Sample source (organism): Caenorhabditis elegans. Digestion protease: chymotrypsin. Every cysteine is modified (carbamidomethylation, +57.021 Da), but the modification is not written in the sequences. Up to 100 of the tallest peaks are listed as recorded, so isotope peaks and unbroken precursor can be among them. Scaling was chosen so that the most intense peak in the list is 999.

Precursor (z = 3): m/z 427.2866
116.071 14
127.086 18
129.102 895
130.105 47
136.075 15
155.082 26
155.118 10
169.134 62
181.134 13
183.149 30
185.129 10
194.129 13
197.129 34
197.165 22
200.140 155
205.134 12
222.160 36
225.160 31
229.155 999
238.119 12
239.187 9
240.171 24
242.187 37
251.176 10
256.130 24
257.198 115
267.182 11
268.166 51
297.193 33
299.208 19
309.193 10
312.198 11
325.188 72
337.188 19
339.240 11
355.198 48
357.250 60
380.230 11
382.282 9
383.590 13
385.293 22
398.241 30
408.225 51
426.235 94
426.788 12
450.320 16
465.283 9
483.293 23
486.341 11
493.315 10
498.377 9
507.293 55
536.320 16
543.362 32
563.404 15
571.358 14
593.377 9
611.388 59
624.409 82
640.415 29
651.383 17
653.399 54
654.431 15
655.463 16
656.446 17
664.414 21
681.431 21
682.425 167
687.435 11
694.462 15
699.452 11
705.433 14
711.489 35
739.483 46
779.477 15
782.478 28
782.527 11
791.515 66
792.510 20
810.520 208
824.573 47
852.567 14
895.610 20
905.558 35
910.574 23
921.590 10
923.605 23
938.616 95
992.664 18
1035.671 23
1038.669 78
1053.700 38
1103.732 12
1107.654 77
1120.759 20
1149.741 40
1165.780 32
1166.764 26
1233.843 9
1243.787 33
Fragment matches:
- b2-NH3, 225.160
- y2, 229.155
- internal TGP-H2O, 238.119
- b2, 242.187
- internal TGP, 256.130
- internal PVA, 268.166
- internal AKP, 297.193
- internal VAK, 299.208
- internal GPVA, 325.188
- y3-H2O, 339.240
- internal TGPV, 355.198
- y3, 357.250
- internal KKK, 385.293
- internal KKKT, 486.341
- internal PVAKP, 493.315
- b4, 498.377
- y6, 624.409
- b6, 656.446
- y7, 681.431
- y8, 782.478
- a8, 824.573
- b8, 852.567
- a9, 895.610
- y9, 910.574
- b9, 923.605
- y10, 1038.669
- y11-NH3, 1149.741
- y11, 1166.764
Match: LKKKTGPVAKPL
Confidence: 0.99
PTMs: none
Molecular formula: C60H110N16O14
Share of listed intensity explained: 36%
Backbone bonds with an ion: 9 of 11
Organism: Caenorhabditis elegans
Observed mass: 1278.838 Da
Order not shown by the fragments: P7-V8, P11-L12